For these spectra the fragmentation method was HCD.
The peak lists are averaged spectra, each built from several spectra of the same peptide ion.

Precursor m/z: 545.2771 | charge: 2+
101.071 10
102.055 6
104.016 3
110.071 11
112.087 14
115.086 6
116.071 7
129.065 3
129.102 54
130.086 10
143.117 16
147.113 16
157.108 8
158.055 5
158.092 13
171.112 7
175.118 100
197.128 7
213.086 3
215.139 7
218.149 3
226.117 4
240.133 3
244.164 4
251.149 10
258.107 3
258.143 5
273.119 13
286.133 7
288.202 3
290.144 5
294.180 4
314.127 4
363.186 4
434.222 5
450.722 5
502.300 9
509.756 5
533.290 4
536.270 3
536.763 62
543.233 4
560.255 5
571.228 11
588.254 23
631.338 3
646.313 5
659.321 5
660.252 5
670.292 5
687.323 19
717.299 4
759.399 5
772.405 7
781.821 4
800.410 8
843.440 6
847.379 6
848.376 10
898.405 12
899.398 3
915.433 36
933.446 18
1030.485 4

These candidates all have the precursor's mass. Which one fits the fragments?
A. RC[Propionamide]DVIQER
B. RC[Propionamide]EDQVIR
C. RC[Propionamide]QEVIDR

C = RC[Propionamide]QEVIDR. The b and y ions that match come to 5 for A, 5 for B and 10 for C.

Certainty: 99%
Marked peaks: Q immonium = 101.07, E immonium = 102.06, R-NH3 immonium = 112.09, y_1-H2O = 157.11, y_1-NH3 = 158.09, y_1 = 175.12, int(QE) = 258.11, y_2-NH3 = 273.12, y_2 = 290.14, b_2-NH3 = 314.13, y_4 = 502.30, prec-H2O 2+ = 536.27, prec-NH3 2+ = 536.76, a_4 = 560.26, b_4-NH3 = 571.23, b_4 = 588.25, y_5 = 631.34, a_5 = 659.32, b_5-NH3 = 670.29, b_5 = 687.32, y_6 = 759.40, a_6 = 772.41, b_6 = 800.41, b_7-NH3 = 898.41, b_7-NH3 13C = 899.40, b_7 = 915.43, y_7 = 933.45